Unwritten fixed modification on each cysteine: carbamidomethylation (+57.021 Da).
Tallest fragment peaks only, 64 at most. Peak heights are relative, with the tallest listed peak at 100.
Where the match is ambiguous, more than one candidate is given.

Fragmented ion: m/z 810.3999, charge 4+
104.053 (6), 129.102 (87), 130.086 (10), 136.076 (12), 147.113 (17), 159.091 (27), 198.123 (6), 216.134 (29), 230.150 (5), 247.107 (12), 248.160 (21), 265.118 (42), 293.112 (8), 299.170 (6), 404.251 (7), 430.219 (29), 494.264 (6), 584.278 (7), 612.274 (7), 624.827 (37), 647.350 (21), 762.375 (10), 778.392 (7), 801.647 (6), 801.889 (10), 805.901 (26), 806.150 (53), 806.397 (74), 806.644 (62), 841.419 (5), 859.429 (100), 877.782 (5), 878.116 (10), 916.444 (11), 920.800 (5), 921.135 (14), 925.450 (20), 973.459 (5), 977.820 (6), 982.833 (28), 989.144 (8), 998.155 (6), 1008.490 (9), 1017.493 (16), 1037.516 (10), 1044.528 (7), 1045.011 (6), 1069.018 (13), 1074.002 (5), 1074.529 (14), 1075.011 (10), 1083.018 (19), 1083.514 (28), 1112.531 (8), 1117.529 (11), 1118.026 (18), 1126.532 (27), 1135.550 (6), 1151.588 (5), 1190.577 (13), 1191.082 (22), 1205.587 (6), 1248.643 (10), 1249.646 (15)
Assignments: 147.113 = y1 +K, 248.160 = y2 +T, 404.251 = y4 +GV, 647.350 = y6 +GW, 762.375 = y7 +D, 859.429 = y8 +P, 430.219 = y8++, 494.264 = y9++ +K, 1205.587 = y11 +MS, 877.782 = y24+++, 920.800 = y25+++ +E, 982.833 = y26+++ +W, 293.112 = b2 +EY, 925.450 = b15++, 1017.493 = b17++ +PS, 1083.018 = b18++ +M, 1126.532 = b19++ +S, 1190.577 = b20++ +K, 129.102 = y1-H2O, 130.086 = y1-NH3, 230.150 = y2-H2O, 841.419 = y8-H2O, 973.459 = b7-H2O, 778.392 = b13-NH3++, 916.444 = b15-H2O++, 1008.490 = b17-H2O++, 1074.002 = b18-H2O++, 1117.529 = b19-H2O++, 1118.026 = b19-NH3++, 265.118 = a2, 805.901 = p-H2O++++, 806.150 = p-NH3++++, 198.123 = int(SK-H2O), 216.134 = int(SK), 612.274 = int(PDGWGV), 104.053 = M immonium, 136.076 = Y immonium, 159.091 = W immonium, 806.397 = p-NH3++++ 13C, 806.644 = p-NH3++++ 13C2, 878.116 = y24+++ 13C, 921.135 = y25+++ 13C, 1083.514 = b18++ 13C, 1191.082 = b20++ 13C
Peptide call: EYWENLRIASGRPYNPSMSKPDGWGVTK
Estimated probability: 0.90
Alternatives: none found
Modifications: none
Molecular formula: C145H216N40O43S
Monoisotopic mass: 3237.5666 Da
Share of listed intensity explained: 82%
Protein match: Betaine--homocysteine S-methyltransferase 1 (BHMT, Q93088)
Protein positions: 350-377
Measured neutral mass: 3237.570 Da

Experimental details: Biological source: Homo sapiens. The sample: method: Q Exactive, LC-MS/MS. The digest was prepared with trypsin. Fragmentation type: HCD.